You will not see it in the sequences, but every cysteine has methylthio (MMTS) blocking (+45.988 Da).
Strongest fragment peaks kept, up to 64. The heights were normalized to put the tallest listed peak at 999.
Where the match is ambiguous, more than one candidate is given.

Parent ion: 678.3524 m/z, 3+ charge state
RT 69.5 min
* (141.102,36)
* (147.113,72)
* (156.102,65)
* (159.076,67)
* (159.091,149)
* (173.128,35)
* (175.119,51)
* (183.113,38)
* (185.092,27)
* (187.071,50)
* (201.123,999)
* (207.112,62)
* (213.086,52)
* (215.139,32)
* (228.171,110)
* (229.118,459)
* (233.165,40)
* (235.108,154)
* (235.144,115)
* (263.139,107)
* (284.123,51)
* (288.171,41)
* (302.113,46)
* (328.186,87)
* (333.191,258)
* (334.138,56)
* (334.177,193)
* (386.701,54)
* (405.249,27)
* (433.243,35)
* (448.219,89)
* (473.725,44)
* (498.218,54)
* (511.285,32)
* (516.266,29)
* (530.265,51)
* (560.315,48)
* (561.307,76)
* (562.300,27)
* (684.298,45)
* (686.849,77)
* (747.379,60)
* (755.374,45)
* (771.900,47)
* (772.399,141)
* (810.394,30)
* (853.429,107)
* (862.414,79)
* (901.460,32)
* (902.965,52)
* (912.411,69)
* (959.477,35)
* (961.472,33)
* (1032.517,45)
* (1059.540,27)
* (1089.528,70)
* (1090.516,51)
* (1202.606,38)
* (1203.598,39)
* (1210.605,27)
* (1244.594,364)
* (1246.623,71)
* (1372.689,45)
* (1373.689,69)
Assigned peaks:
m/z 147.113: y1
m/z 333.191: y2
m/z 448.219: y3
m/z 561.307: y4
m/z 747.379: y5
m/z 862.414: y6
m/z 961.472: y7
m/z 1032.517: y8
m/z 1244.594: y10
m/z 1372.689: y11
m/z 686.849: y11^2
m/z 771.900: y13^2
m/z 853.429: y14^2
m/z 902.965: y15^2
m/z 229.118: b2
m/z 328.186: b3
m/z 201.123: a2
m/z 159.076: int. DA-CO
m/z 185.092: int. PD-CO
m/z 187.071: int. DA
m/z 207.112: int. YA-CO
m/z 213.086: int. PD
m/z 228.171: int. VK
m/z 235.108: int. YA
m/z 235.144: int. VY-CO
m/z 263.139: int. VY
m/z 284.123: int. PDA
m/z 302.113: int. DW
m/z 334.177: int. VYA
m/z 433.243: int. VYAV
m/z 498.218: int. PDAVD
m/z 684.298: int. PDAVDW
m/z 159.091: W immonium
m/z 1373.689: y11 13C
Likeliest peptide: DIVYAVKPDAVDWIDWK
Posterior probability: 99%
Next best: nothing close
Modified residues: none
Chemical formula: C97H141N21O27
Monoisotopic mass: 2032.0306 Da
Mass error: +2.4 ppm
Bond coverage: 13 of 16
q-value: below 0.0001
Protein match: Uncharacterized protein LOC108252177 (LOC108252177, A0A3Q0IUW8)
Protein positions: 102-118
Measured neutral mass: 2032.035 Da
Residues the ladder does not order: D1-I2, A5-V6, P8-D9

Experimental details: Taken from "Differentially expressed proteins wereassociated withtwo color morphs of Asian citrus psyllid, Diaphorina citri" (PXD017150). The sample originates from Diaphorina citri. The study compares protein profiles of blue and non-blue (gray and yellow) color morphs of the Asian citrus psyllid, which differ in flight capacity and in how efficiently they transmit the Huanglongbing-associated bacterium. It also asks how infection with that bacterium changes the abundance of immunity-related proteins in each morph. The protease here was trypsin. Mass spectrometer used: Q Exactive.